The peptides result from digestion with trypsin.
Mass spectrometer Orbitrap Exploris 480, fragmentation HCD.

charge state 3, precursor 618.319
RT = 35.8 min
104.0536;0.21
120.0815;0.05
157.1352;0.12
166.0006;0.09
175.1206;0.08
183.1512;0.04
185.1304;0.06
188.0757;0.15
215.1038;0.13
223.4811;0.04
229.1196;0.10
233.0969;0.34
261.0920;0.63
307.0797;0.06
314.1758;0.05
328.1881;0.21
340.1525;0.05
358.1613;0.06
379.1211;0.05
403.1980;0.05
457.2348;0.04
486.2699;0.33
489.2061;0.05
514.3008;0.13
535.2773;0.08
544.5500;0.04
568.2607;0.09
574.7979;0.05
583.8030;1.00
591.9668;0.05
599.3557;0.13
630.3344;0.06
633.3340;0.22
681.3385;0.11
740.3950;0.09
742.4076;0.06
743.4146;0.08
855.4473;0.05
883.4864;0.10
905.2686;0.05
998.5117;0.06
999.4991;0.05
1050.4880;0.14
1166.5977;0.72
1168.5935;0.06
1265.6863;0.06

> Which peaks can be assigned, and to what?
175.12 y1, 486.27 y4, 599.36 y5, 883.49 y7, 998.51 y8, 535.28 y9++, 1166.60 y10, 583.80 y10++, 1265.69 y11, 633.33 y11++, 740.40 y13++, 261.09 b2, 489.21 b4, 855.45 b8, 574.80 y10-H2O++, 233.10 a2, 215.10 internal DV, 229.12 internal ID, 314.18 internal DVV, 328.19 internal IDV, 340.15 internal EID-H2O, 358.16 internal EID, 457.23 internal EIDV, 681.34 internal PADFHL, 104.05 imm M, 120.08 imm F

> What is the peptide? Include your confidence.
MEIDVVPADFHLPVDR
Confidence: 0.99
Other contenders: n/a

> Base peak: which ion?
At m/z 583.8030: y10++, corresponding to the last 10 residues (PADFHLPVDR), charge 2+.

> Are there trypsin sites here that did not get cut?
Missed cleavages: none.

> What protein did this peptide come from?
Uncharacterized protein (C3Y92_11400, A0A4V0YQX2, Solidesulfovibrio carbinolicus), residues 1 to 16.